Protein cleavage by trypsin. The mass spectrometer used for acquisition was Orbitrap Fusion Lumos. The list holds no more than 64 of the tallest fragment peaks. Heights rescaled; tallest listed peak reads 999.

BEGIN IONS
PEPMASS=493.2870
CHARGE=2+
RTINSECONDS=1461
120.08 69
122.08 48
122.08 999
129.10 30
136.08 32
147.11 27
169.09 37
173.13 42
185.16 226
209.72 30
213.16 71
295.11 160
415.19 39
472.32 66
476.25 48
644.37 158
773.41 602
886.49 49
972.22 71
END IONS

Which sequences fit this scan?
VIEGDALLR
Reliability: 0.98

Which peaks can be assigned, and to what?
* 185.16 = a2
* 213.16 = b2
* 472.32 = y4
* 644.37 = y6
* 773.41 = y7
* 886.49 = y8

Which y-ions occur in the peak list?
y4, y6, y7 and y8.

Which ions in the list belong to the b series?
b2.